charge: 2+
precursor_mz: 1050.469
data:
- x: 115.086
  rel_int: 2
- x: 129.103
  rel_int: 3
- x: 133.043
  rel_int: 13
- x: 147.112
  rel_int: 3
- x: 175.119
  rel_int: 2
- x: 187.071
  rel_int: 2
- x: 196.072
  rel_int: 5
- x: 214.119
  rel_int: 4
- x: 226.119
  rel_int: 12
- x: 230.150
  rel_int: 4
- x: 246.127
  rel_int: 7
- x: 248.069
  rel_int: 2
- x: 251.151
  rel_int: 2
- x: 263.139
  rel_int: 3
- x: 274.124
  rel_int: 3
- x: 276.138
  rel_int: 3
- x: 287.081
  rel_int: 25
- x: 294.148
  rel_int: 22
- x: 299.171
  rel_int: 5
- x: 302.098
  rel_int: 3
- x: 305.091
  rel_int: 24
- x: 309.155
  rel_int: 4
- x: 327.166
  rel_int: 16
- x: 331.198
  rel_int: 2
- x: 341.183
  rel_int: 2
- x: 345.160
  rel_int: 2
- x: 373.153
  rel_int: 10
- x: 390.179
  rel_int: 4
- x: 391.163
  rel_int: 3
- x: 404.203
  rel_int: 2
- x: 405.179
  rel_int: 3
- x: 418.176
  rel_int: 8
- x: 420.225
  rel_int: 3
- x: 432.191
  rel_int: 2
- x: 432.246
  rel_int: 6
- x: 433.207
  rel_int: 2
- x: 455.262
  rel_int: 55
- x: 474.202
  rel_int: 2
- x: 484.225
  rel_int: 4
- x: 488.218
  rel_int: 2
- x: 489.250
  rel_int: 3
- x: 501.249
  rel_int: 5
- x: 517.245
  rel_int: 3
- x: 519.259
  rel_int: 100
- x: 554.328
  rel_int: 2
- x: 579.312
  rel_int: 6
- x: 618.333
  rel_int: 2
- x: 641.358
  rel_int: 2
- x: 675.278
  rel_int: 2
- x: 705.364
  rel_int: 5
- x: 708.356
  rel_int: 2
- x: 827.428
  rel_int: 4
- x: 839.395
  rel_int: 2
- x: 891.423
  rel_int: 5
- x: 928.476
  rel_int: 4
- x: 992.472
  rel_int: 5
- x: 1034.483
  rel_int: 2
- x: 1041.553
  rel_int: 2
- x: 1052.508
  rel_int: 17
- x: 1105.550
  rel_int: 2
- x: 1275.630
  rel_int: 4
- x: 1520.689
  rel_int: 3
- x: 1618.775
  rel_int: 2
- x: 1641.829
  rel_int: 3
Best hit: GSC[+57.0215]IVDESM[+15.9949]LTGESVPQM[+15.9949]K [confident, 99%]
Elemental formula: C84H142N22O34S3; Cleavages seen: 11 of 18
Marked peaks: {"y1-H2O": 129.10, "imm(C(cam))": 133.04, "y1": 147.11, "internal-GE": 187.07, "internal-PQ": 226.12, "y2-CH4SO": 230.15, "internal-C[+57.0215]I-CO": 246.13, "internal-SC[+57.0215]": 248.07, "internal-C[+57.0215]I": 274.12, "y2-H2O": 276.14, "b3-H2O": 287.08, "y2": 294.15, "b3": 305.09, "internal-PQM[+15.9949]": 373.15, "a4": 390.18, "y3-H2O": 404.20, "y3-NH3": 405.18, "b4": 418.18, "y4-CH4SO": 455.26, "internal-C[+57.0215]IVD": 488.22, "a5": 489.25, "y4-H2O": 501.25, "b5": 517.25, "y4": 519.26, "y5-CH4SO": 554.33, "y5": 618.33, "y6-CH4SO": 641.36, "y6": 705.36, "y8-CH4SO": 827.43, "y8": 891.42, "y9-CH4SO": 928.48, "y9": 992.47, "y10-CH4SO": 1041.55, "y10": 1105.55, "y12-CH4SO": 1275.63, "y15-CH4SO": 1618.78}

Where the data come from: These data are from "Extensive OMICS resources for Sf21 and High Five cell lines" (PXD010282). Organisms in this study: Spodoptera frugiperda and Trichoplusia ni. The sample: strain: Sf21; material: cells; extract: tryptic peptides, high pH reversed-phase prefractionated; method: MaxQuant Andromeda peak list, HCD FTMS. Proteins were subjected to digestion with trypsin. Fragment peaks have been charge-reduced to 1+ wherever their charge could be determined.